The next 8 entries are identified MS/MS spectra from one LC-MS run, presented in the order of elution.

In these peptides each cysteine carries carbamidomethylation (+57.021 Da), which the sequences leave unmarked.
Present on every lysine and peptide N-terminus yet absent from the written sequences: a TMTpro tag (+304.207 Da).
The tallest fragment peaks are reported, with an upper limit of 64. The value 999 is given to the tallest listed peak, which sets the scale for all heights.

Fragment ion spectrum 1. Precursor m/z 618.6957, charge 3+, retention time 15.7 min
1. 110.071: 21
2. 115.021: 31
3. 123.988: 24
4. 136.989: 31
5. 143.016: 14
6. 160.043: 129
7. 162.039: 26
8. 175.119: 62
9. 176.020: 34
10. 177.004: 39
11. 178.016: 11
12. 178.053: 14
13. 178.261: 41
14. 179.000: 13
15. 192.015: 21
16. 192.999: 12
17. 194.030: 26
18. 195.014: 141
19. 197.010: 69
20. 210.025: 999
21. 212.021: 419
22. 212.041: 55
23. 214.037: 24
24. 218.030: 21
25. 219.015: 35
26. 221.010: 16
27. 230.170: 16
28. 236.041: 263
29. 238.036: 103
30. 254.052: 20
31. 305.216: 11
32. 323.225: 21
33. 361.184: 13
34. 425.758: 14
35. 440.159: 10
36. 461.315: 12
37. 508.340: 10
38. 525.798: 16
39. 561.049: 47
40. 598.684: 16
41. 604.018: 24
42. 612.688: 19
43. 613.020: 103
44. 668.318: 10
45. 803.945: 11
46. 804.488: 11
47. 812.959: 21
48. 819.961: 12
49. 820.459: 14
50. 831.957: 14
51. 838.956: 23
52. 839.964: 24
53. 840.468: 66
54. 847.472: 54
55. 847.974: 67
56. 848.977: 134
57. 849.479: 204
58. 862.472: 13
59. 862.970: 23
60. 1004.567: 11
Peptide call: RITEAEKNER 90%
Mods: only the fixed ones | Elemental formula: C66[13C]14H138N20[15N]4O25 | Mass error: +2.0 ppm | Source protein: Ezrin (Ezr, P26040) | Protein positions: 517-526
Ion assignments: {"y1": 175.119, "tag ion": 305.216, "y4²⁺": 425.758, "b1": 461.315, "y6²⁺": 525.798, "prec-H2O³⁺": 612.688, "prec-NH3³⁺": 613.020, "b4": 804.488, "b9-NH3²⁺": 831.957, "b6": 1004.567}

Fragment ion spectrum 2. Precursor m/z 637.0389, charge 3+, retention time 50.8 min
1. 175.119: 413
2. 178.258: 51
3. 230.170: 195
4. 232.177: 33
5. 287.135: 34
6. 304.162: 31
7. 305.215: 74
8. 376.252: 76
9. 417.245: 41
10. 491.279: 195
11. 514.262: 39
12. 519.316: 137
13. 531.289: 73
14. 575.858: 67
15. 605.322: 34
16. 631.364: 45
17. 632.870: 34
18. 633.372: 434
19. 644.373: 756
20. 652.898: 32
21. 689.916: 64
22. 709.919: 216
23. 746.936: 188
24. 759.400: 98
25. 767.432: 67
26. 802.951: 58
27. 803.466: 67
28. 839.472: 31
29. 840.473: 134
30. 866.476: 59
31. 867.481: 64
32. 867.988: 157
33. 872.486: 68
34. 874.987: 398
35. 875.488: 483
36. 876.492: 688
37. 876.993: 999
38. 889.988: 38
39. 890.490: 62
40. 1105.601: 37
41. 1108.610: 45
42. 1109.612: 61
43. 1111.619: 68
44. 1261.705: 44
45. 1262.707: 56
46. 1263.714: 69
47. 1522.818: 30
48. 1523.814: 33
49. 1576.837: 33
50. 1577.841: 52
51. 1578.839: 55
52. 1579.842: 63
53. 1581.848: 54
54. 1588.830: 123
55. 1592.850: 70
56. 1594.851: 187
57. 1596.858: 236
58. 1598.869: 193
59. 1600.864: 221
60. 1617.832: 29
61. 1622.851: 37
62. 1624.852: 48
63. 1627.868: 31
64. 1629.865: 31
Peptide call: ADNKLDINLER 99%
Mods: only the fixed ones | Elemental formula: C70[13C]14H143N19[15N]4O26 | Mass error: +1.2 ppm | Source protein: Coiled-coil domain-containing protein 90B, mitochondrial (Ccdc90b, Q8C3X2) | Protein positions: 164-174
Ion assignments: {"y1": 175.119, "y2-NH3": 287.135, "y2": 304.162, "tag ion": 305.215, "b1": 376.252, "y3": 417.245, "b2": 491.279, "y4-NH3": 514.262, "b4²⁺": 519.316, "y4": 531.289, "b5²⁺": 575.858, "b3": 605.322, "prec-NH3³⁺": 631.364, "b6²⁺": 633.372, "y5": 644.373, "y8²⁺": 652.898, "b7²⁺": 689.916, "y9²⁺": 709.919, "b8²⁺": 746.936, "y6": 759.400, "y10²⁺": 767.432, "y7": 872.486}

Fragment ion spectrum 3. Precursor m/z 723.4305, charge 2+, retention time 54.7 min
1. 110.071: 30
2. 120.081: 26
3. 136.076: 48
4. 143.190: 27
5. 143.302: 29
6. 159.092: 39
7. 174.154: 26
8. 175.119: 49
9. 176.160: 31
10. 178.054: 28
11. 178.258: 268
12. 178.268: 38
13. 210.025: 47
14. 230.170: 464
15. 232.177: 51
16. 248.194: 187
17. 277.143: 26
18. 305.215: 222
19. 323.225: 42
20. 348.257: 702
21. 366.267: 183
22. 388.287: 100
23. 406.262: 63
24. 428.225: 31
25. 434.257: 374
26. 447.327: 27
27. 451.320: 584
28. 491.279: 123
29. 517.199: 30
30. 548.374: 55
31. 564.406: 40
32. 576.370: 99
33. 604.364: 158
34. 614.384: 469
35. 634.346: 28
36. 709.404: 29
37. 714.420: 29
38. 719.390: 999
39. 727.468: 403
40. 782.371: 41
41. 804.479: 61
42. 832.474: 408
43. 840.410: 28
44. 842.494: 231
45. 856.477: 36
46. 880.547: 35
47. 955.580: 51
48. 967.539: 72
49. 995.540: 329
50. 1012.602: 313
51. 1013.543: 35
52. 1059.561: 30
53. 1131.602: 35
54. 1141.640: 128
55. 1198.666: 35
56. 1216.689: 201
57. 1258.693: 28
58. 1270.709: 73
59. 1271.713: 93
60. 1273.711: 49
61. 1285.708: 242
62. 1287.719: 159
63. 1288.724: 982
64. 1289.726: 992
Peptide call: EGLDIYK 99%
Mods: only the fixed ones | Elemental formula: C54[13C]14H110N10[15N]4O19 | Mass error: +2.9 ppm | Source protein: Phosphatidylinositol-binding clathrin assembly protein (Picalm, Q7M6Y3) | Protein positions: 232-238
Ion assignments: {"imm Y": 136.076, "tag ion": 305.215, "a1": 406.262, "b1": 434.257, "y1": 451.320, "b2": 491.279, "a3": 576.370, "b3": 604.364, "y2": 614.384, "prec-H2O²⁺": 714.420, "b4": 719.390, "y3": 727.468, "a5": 804.479, "b5": 832.474, "y4": 842.494, "y5": 955.580, "a6": 967.539, "b6": 995.540, "y6": 1012.602}

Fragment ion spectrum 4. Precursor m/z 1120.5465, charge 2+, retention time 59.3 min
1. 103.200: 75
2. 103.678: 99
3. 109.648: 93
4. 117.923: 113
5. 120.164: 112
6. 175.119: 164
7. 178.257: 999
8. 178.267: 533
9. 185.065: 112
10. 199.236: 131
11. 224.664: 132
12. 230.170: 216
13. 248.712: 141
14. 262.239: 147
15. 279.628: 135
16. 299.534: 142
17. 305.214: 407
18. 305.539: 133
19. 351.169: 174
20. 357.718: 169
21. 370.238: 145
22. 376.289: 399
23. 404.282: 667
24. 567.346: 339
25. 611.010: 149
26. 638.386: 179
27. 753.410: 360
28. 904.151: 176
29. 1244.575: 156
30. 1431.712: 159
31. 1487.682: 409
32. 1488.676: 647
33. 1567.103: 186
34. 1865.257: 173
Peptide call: VYADGWAQANNQWQER 90%
Mods: only the fixed ones | Elemental formula: C93[13C]7H143N27[15N]2O30 | Mass error: +2.4 ppm | Source protein: GPI-linked NAD(P)(+)--arginine ADP-ribosyltransferase 1 (Art1, Q60935) | Protein positions: 74-89
Ion assignments: {"y1": 175.119, "tag ion": 305.214, "a1": 376.289, "b1": 404.282, "b2": 567.346, "b3": 638.386, "b4": 753.410, "y10": 1244.575, "y12": 1487.682, "y12 iso1": 1488.676}

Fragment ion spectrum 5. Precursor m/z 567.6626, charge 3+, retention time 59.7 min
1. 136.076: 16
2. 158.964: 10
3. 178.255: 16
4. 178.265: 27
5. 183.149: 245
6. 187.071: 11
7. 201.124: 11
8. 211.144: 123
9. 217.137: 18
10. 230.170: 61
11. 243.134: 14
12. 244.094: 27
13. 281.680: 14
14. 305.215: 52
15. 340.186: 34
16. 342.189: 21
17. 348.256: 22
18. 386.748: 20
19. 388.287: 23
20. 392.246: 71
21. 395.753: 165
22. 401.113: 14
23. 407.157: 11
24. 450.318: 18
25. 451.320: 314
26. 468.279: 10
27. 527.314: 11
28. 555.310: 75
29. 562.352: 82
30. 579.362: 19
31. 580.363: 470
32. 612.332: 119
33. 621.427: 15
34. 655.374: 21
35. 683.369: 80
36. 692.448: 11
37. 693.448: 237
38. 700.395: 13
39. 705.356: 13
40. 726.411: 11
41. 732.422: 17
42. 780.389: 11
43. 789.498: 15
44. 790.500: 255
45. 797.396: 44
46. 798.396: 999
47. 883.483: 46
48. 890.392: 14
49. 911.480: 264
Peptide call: SYGADLPLEK 99%
Mods: only the fixed ones | Elemental formula: C65[13C]14H127N13[15N]4O23 | Mass error: +1.1 ppm | Source protein: Peroxisomal acyl-coenzyme A oxidase 3 (Acox3, Q9EPL9) | Protein positions: 64-73
Ion assignments: {"imm Y": 136.076, "internal LP-CO": 183.149, "internal AD": 187.071, "internal LP": 211.144, "internal LE": 243.134, "internal GAD": 244.094, "y2-H2O²⁺": 281.680, "tag ion": 305.215, "internal PLE": 340.186, "y4-H2O²⁺": 386.748, "b1": 392.246, "y4²⁺": 395.753, "internal YGAD": 407.157, "y1": 451.320, "a2": 527.314, "b2": 555.310, "y2-H2O": 562.352, "y2": 580.363, "b3": 612.332, "y9²⁺": 655.374, "b4": 683.369, "y3": 693.448, "b5-H2O": 780.389, "y4": 790.500, "b5": 798.396, "a6": 883.483, "b6": 911.480}

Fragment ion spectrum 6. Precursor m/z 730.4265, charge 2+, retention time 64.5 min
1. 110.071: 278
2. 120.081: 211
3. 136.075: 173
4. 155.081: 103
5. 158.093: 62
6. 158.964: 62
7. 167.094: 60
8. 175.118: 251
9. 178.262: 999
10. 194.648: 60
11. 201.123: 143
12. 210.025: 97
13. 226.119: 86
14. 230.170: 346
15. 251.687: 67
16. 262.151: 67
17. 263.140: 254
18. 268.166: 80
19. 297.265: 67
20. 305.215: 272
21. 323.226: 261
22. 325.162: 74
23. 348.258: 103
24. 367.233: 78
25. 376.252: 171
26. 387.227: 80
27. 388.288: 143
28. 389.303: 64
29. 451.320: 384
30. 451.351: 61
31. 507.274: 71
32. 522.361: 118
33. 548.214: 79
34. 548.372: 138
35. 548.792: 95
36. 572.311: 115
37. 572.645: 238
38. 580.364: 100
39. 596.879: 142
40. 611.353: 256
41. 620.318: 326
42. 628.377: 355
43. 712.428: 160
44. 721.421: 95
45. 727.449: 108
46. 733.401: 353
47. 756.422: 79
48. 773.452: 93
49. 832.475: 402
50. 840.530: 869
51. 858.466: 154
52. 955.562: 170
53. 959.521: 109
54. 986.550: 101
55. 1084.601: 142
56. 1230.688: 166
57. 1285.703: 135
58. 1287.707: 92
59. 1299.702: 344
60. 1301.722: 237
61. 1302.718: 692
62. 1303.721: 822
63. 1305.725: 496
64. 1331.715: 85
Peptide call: AEDLVPGLVSR 99%
Mods: only the fixed ones | Elemental formula: C58[13C]7H111N15[15N]2O20 | Mass error: +1.2 ppm | Source protein: tRNA (uracil-5-)-methyltransferase homolog A (Trmt2a, Q8BNV1) | Protein positions: 479-489
Ion assignments: {"y1-NH3": 158.093, "y1": 175.118, "y2": 262.151, "internal PGL": 268.166, "tag ion": 305.215, "a1": 348.258, "internal LVPG": 367.233, "b1": 376.252, "y6-NH3": 611.353, "b3": 620.318, "y6": 628.377, "prec-H2O²⁺": 721.421, "y7": 727.449, "b4": 733.401, "b5": 832.475, "y8": 840.530, "y9": 955.562, "b7": 986.550, "y10": 1084.601}

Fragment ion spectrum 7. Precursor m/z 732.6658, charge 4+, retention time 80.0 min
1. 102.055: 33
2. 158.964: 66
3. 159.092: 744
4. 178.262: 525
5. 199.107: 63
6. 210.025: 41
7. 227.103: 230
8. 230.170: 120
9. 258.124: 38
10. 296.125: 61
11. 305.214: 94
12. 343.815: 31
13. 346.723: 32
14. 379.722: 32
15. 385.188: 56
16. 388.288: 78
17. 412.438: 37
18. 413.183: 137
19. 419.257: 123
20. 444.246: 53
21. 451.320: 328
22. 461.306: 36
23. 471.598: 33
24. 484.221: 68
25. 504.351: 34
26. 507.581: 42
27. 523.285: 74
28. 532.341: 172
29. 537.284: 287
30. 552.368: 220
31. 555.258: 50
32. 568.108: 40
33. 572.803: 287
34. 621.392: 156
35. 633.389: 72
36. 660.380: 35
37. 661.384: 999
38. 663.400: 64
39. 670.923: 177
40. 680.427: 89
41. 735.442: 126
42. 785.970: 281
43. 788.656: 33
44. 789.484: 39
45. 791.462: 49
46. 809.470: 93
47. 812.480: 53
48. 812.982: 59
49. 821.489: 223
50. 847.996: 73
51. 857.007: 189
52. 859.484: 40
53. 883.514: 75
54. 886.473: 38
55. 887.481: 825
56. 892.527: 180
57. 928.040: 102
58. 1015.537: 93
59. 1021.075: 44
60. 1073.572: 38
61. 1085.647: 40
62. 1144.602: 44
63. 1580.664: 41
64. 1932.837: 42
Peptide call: NLEPEWAAAATEVKEQTK 99%
Mods: only the fixed ones | Elemental formula: C112[13C]21H214N26[15N]6O40 | Mass error: +4.1 ppm | Source protein: Protein disulfide-isomerase A6 (Pdia6, Q922R8) | Protein positions: 195-212
Ion assignments: {"imm E": 102.055, "imm W": 159.092, "internal EP-CO": 199.107, "internal EP": 227.103, "internal WA": 258.124, "tag ion": 305.214, "internal PEW": 413.183, "b1": 419.257, "y1": 451.320, "internal PEWA": 484.221, "a2": 504.351, "b2": 532.341, "y2": 552.368, "internal PEWAA": 555.258, "y5²⁺": 621.392, "a3": 633.389, "b3": 661.384, "y3-NH3": 663.400, "y6²⁺": 670.923, "y3": 680.427, "y7²⁺": 735.442, "y8²⁺": 785.970, "internal VKEQ": 789.484, "y4-H2O": 791.462, "y4": 809.470, "y9-H2O²⁺": 812.480, "y9-NH3²⁺": 812.982, "y9²⁺": 821.489, "y10-H2O²⁺": 847.996, "y10²⁺": 857.007, "a5": 859.484, "y11-H2O²⁺": 883.514, "b5": 887.481, "y11²⁺": 892.527, "y12²⁺": 928.040, "y13²⁺": 1021.075, "b7": 1144.602}

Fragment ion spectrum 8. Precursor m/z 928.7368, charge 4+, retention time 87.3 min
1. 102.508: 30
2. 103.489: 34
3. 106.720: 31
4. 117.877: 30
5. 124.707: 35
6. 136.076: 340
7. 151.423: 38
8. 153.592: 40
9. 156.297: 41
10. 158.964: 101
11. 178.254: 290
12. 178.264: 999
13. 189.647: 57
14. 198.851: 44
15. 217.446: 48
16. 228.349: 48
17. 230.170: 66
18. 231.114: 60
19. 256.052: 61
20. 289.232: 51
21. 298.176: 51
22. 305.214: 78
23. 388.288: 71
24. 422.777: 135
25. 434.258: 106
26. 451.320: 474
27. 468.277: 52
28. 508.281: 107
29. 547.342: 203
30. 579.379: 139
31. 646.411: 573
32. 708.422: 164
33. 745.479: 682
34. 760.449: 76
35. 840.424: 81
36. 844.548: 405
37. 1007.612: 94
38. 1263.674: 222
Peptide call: ELVVVYGTTENSPVTFM[+15.9949]NFPEDTLEQK 90%
Mods: oxidation on M17 | Elemental formula: C154[13C]14H261N33[15N]4O54S | Mass error: +7.9 ppm | Source protein: Medium-chain acyl-CoA ligase ACSF2, mitochondrial (Acsf2, Q8VCW8) | Protein positions: 403-429
Ion assignments: {"imm Y": 136.076, "internal PVT": 298.176, "tag ion": 305.214, "b1": 434.258, "y1": 451.320, "b2": 547.342, "y2": 579.379, "b3": 646.411, "y3": 708.422, "b4": 745.479, "b5": 844.548, "b6": 1007.612, "y8": 1263.674}

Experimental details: Biological source: Mus musculus. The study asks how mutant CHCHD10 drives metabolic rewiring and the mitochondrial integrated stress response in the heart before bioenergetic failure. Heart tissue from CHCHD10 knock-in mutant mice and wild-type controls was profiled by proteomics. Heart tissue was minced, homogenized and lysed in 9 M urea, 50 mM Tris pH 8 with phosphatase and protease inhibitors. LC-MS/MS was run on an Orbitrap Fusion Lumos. The protease here was trypsin. Instrument: Orbitrap Fusion Lumos, HCD.